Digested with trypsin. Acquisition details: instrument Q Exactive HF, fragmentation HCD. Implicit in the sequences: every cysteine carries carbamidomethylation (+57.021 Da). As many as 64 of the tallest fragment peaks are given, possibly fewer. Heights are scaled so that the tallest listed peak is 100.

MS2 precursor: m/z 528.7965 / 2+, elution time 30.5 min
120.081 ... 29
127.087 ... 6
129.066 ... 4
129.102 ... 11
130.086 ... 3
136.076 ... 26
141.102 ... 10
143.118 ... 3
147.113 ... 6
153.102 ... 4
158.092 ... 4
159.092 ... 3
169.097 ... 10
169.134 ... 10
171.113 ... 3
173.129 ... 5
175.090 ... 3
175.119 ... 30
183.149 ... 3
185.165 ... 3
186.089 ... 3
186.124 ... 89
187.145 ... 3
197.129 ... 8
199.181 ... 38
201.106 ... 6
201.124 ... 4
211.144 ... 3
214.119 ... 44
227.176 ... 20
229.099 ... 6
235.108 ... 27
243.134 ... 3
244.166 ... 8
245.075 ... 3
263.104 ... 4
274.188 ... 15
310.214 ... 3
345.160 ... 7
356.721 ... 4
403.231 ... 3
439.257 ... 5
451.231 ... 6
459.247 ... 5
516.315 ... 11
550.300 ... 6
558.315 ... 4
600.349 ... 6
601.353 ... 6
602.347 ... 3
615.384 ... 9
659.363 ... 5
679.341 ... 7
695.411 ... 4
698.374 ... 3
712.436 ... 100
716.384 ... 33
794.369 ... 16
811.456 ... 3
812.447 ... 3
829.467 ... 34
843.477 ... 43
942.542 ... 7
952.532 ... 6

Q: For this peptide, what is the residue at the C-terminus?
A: R, arginine.

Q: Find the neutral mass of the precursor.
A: The expression (m/z − 1.00728) × 2 evaluates to 1055.578 Da.

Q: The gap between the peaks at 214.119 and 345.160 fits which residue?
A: A difference of 131.041 is observed; it matches methionine (M), residue mass 131.040.

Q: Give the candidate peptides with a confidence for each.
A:
- NVMPVLEVR [very high]

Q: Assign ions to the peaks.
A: 158.09 -> y1-17 | 169.13 -> internal-PV-28 | 175.12 -> y1 | 186.12 -> a2 | 197.13 -> internal-PV | 201.11 -> internal-MP-28 | 214.12 -> b2 | 229.10 -> internal-MP | 243.13 -> internal-LE | 274.19 -> y2 | 310.21 -> internal-PVL | 345.16 -> b3 | 356.72 -> y6^2 | 403.23 -> y3 | 439.26 -> internal-PVLE | 516.32 -> y4 | 615.38 -> y5 | 695.41 -> y6-17 | 712.44 -> y6 | 843.48 -> y7 | 942.54 -> y8

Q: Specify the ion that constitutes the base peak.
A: m/z 712.436, ion y6, the last 6 residues (PVLEVR), charge 1+.

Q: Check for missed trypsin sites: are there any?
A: Missed cleavages: none.

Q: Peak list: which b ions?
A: b2 and b3.

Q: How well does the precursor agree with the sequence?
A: Referenced to the computed m/z of 528.7972, the error is -1.2 ppm.